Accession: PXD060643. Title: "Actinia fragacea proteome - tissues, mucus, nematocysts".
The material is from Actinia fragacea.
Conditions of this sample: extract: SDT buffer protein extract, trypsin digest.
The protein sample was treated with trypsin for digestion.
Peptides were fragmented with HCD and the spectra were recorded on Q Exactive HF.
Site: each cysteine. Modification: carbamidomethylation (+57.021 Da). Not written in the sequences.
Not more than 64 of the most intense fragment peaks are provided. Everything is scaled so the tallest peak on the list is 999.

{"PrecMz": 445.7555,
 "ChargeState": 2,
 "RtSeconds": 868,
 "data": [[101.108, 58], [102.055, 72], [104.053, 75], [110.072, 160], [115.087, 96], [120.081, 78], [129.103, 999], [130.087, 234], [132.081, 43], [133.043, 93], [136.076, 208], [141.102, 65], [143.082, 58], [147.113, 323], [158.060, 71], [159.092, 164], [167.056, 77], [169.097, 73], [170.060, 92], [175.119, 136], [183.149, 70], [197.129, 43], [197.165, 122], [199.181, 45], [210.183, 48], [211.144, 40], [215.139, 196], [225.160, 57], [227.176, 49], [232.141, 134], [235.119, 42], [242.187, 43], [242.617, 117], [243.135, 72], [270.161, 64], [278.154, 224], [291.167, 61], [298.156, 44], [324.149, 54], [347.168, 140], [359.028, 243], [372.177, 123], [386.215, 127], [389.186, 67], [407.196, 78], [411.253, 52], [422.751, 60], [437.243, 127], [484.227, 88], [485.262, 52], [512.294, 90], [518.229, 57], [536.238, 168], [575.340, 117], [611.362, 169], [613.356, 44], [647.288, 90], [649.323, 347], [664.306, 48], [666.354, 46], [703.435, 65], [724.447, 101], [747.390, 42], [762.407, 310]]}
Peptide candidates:
1. KLIEEMK, secure
PTMs: none | Bond coverage: 6 of 6
Peak annotations:
mz,ion
147.113,y1
278.154,y2
407.196,y3
536.238,y4
649.323,y5
762.407,y6
242.187,b2
613.356,b5
129.103,y1-H2O
130.087,y1-NH3
389.186,y3-H2O
518.229,y4-H2O
225.160,b2-NH3
101.108,a1
437.243,parent-NH3^2
372.177,int IEE
485.262,int LIEE
102.055,imm E
104.053,imm M